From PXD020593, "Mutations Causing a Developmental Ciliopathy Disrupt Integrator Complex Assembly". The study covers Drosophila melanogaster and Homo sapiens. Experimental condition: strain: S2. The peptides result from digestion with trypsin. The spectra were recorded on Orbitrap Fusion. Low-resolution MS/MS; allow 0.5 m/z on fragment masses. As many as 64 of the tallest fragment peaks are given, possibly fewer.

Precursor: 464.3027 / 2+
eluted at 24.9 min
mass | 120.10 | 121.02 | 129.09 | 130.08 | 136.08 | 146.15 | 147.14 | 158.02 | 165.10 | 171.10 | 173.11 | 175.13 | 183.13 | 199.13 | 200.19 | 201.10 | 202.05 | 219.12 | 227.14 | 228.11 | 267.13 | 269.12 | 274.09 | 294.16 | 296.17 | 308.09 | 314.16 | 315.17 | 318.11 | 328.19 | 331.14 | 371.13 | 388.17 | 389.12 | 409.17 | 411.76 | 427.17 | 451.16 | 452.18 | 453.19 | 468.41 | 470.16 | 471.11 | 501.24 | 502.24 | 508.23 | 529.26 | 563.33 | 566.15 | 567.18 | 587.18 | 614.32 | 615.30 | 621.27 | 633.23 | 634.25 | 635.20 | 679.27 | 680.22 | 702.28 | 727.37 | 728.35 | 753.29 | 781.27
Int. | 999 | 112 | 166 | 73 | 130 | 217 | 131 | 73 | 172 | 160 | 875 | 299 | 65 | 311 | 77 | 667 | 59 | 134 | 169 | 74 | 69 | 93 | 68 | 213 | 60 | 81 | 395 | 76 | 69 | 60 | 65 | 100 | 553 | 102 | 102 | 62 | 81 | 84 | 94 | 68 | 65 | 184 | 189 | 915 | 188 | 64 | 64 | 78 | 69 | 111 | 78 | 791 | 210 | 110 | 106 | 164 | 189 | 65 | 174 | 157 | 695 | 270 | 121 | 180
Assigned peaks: y1 +R (175.13) | y2 +V (274.09) | y3 +G (331.14) | y4 +G (388.17) | y5 +I (501.24) | y6 +L (614.32) | y7 +L (727.37) | b2 +SL (201.10) | b3 +L (314.16) | b4 +L (427.17) | b8 (753.29) | y1-NH3 (158.02) | y4-NH3 (371.13) | b2-H2O (183.13) | b3-H2O (296.17) | b4-H2O (409.17) | a2 (173.11) | y4 isotope (389.12) | y5 isotope (502.24) | y6 isotope (615.30) | y7 isotope (728.35)
Ranked matches: {"SLLLIGGVR": "99%"}
Modified residues: none
Molecular formula: C42H78N12O11
Explained intensity: 53%
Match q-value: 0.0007
Source protein: ATP-dependent RNA helicase Ddx1 (Ddx1, Q9VNV3)
Residues: 320-328
Organism: Drosophila melanogaster